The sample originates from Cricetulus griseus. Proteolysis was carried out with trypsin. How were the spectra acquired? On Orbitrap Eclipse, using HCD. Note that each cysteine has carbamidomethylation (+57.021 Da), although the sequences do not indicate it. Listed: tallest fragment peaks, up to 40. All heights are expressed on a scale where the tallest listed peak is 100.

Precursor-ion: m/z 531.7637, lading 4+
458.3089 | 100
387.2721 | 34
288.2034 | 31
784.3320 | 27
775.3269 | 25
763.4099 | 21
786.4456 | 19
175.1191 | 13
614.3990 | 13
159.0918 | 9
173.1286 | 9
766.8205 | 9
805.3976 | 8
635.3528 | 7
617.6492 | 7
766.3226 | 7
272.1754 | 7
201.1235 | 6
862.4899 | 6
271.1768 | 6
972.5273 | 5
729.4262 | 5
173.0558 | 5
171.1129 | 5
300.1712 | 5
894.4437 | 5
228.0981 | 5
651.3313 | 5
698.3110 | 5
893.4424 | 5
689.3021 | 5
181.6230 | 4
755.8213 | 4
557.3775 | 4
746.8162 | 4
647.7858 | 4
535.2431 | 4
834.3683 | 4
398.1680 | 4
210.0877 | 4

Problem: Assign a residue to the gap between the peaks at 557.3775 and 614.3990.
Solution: The residue matching the gap of 57.0215 is glycine (G), residue mass 57.0215.

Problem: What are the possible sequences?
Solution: DGTAAVHFEHSWGDGVAVLR, secure

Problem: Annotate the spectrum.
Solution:
  175.12 y1
  288.20 y2
  387.27 y3
  458.31 y4
  557.38 y5
  614.40 y6
  729.43 y7
  786.45 y8
  972.53 y9
  805.40 y14²⁺
  617.65 y17³⁺
  651.33 y18³⁺
  173.06 b2
  698.31 b13²⁺
  755.82 b14²⁺
  784.33 b15²⁺
  271.18 y2-NH3
  398.17 b5-H2O
  689.30 b13-H2O²⁺
  746.82 b14-H2O²⁺
  775.33 b15-H2O²⁺
  171.11 int. AV
  159.09 imm W